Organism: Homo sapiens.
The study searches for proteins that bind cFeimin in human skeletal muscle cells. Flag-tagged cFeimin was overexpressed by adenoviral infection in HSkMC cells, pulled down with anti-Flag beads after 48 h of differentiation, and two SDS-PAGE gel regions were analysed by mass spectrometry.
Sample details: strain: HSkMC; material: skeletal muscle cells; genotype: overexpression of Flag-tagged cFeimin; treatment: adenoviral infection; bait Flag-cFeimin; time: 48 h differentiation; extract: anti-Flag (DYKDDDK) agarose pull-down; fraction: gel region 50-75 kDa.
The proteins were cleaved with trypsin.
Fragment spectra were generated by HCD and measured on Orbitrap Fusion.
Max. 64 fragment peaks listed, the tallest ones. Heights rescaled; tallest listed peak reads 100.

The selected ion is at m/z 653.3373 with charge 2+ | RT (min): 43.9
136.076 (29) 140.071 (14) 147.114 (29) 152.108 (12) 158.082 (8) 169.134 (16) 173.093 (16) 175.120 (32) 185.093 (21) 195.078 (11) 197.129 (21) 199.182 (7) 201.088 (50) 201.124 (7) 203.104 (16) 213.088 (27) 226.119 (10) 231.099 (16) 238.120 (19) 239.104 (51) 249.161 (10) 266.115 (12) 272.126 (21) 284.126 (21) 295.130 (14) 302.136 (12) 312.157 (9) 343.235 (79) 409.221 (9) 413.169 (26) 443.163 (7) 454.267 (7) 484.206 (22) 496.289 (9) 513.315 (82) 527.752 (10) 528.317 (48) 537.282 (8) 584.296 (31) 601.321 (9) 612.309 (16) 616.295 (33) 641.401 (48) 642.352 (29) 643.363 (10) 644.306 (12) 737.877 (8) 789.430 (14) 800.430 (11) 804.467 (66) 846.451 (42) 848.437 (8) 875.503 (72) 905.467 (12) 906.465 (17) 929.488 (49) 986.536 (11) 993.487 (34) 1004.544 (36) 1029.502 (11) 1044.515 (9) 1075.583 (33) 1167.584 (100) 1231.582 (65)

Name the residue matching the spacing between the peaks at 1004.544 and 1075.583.
For a gap of 71.039, the match is alanine (A), with residue mass 71.037.

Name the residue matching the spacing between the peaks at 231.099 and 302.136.
The observed gap, 71.037, agrees with the residue mass of alanine (A), 71.037.

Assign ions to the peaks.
{"147.11": "y1 +K", "343.24": "y3 +PV", "528.32": "y5 +GQ", "641.40": "y6 +L", "804.47": "y7 +Y", "875.50": "y8 +A", "1004.54": "y9 +E", "1075.58": "y10 +A", "231.10": "b2 +ET", "302.14": "b3 +A", "454.27": "y4-17", "986.54": "y9-18", "213.09": "b2-18", "284.13": "b3-18", "413.17": "b4-18", "484.21": "b5-18", "203.10": "a2", "272.13": "internal AEA", "136.08": "Y immonium"}

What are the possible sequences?
ETAEAYLGQPVK
Posterior probability: 99%
Alternatives: none in contention

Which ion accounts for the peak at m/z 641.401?
m/z 641.401 is identified as y6, representing the last 6 residues (LGQPVK), charge 1+.

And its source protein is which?
Heat shock 70 kDa protein 6 (HSPA6, P17066), residues 131 to 142 (shared; other genes: 1).

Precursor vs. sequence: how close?
Compared with the calculated m/z (653.3379), the error amounts to -0.9 ppm.